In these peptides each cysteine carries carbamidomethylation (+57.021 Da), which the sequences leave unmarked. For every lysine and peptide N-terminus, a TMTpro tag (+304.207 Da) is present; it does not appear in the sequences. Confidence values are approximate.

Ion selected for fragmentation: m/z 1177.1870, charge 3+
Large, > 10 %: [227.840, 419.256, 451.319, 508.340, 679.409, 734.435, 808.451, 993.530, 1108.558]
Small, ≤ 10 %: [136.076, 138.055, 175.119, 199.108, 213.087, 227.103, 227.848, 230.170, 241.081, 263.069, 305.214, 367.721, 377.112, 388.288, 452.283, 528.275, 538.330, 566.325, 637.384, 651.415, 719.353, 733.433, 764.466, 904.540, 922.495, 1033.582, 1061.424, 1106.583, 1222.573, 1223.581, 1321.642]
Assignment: NFLENADDS[+79.9663]DEDEENDM[+15.9949]IEGIPEGK
Estimated confidence: near certain
Modified residues: phosphorylation on S9 and oxidation on M17; Calculated monoisotopic mass: 3528.5260 Da; Precursor error: +3.7 ppm; Bonds covered: 14 of 24; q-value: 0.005; Species: Homo sapiens; Specificity: one end was not made by the enzyme
What each peak is:
- internal-PE-CO, 199.11
- internal-PE, 227.10
- internal-DM[+15.9949], 263.07
- tag ion, 305.21
- y4++, 367.72
- internal-NDM[+15.9949], 377.11
- b1+, 419.26
- y1+, 451.32
- y2+, 508.34
- a2+, 538.33
- b2+, 566.33
- y3+, 637.38
- a3+, 651.42
- b3+, 679.41
- y4+, 734.44
- b4+, 808.45
- y6+, 904.54
- b5+, 922.50
- b6+, 993.53
- y7+, 1033.58
- b7+, 1108.56
- b8+, 1223.58

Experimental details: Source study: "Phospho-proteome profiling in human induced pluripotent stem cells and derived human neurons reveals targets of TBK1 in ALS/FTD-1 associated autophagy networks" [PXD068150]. The sample derives from Homo sapiens. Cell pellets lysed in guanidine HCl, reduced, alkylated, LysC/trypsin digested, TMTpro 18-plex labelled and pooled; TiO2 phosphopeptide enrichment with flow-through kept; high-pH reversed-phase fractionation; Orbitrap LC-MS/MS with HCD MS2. Recorded for this sample: method: TMTpro 18-plex, Orbitrap HCD MS2. Digestion was done with trypsin. The method of fragmentation was HCD.